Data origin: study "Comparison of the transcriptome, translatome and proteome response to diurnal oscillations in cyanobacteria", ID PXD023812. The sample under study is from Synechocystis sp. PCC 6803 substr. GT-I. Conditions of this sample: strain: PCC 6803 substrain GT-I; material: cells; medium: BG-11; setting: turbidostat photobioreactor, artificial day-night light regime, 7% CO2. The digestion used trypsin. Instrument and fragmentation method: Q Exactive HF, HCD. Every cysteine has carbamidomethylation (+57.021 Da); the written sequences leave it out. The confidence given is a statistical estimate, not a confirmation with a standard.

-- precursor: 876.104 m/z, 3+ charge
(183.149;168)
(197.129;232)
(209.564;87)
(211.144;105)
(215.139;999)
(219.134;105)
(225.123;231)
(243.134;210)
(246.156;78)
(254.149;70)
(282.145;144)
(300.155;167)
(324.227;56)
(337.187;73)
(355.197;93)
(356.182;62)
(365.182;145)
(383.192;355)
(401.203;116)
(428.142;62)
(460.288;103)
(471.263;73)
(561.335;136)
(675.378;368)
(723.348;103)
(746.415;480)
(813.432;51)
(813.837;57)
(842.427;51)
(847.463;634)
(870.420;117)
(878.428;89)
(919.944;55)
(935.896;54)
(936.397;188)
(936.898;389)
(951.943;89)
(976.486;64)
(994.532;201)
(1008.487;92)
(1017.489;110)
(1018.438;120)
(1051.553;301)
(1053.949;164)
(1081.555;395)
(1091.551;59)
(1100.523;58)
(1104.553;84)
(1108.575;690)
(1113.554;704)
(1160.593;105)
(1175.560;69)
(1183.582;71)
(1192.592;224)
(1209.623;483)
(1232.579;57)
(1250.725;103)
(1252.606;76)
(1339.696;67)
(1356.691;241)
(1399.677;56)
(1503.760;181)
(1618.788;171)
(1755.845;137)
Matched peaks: internal-PI-28 at 183.149, internal-PI at 211.144, a2 at 215.139, b2-18 at 225.123, b2 at 243.134, y2 at 246.156, b3-18 at 282.145, b3 at 300.155, internal-PII at 324.227, b4-18 at 383.192, b4 at 401.203, y4 at 460.288, internal-PIIM(ox) at 471.263, y5 at 561.335, y6 at 675.378, internal-PIIM(ox)HD at 723.348, y7 at 746.415, y8 at 847.463, y16^2 at 878.428, y17-64^2 at 919.944, y17^2 at 951.943, y18-64^2 at 976.486, y9 at 994.532, y18^2 at 1008.487, y10 at 1051.553, y20-64^2 at 1081.555, y11-17 at 1091.551, y20-18^2 at 1104.553, y11 at 1108.575, y20^2 at 1113.554, y22-64^2 at 1160.593, y22-18^2 at 1183.582, y22^2 at 1192.592, y12 at 1209.623, b11-18 at 1252.606, y13 at 1356.691, b12-18 at 1399.677, y14 at 1503.760, y15 at 1618.788, y16 at 1755.845
Shortlist:
- EIGTPIIM(ox)HDFFTGGFTANTTLAR 99%
Chemical formula: C118H180N30O36S; Theoretical neutral mass: 2625.2897 Da; Protein match: Ribulose bisphosphate carboxylase large chain (cbbL, P54205); Measured neutral mass: 2625.290 Da